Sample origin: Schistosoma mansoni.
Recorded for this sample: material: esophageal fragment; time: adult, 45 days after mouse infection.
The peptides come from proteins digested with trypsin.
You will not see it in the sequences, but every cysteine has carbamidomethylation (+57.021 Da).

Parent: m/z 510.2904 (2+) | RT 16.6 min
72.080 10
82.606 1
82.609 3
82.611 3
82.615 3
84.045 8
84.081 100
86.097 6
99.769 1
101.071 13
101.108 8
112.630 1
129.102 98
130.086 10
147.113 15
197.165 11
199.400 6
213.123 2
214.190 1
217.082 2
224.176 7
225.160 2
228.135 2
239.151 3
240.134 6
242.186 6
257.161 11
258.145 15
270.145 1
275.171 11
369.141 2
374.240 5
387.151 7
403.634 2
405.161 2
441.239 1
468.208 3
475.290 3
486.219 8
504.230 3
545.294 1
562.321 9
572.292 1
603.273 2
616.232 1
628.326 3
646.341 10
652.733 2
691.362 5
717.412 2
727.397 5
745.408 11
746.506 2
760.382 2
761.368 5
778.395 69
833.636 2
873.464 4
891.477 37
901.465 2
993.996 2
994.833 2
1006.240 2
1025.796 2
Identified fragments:
imm V	72.080
imm E-18	84.045
imm K-17	84.081
imm L/I	86.097
imm Q	101.071
a(1)	101.108
y(1)-18	129.102
y(1)-17	130.086
y(1)	147.113
a(2)	214.190
internal SE	217.082
b(2)-18	224.176
b(2)-17	225.160
internal VQ	228.135
b(2)	242.186
y(2)-18	257.161
y(2)-17	258.145
y(2)	275.171
y(3)	374.240
internal SEST	405.161
y(4)	475.290
b(5)	545.294
y(5)	562.321
b(6)-18	628.326
b(6)	646.341
y(6)	691.362
a(7)	717.412
b(7)-18	727.397
b(7)	745.408
y(7)-18	760.382
y(7)-17	761.368
y(7)	778.395
b(8)	873.464
y(8)	891.477
Matches: {"KLSESTVQK": "confident, 99%"}
Chemical formula: C43H78N12O16
Theoretical neutral mass: 1018.5659 Da
Mass error: +0.4 ppm
Intensity explained: 85%
Cleavages seen: 8 of 8
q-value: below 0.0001
Source protein: Putative calmodulin (CaM) (G4VR84)
Location: 38-46
Residues the ladder does not order: none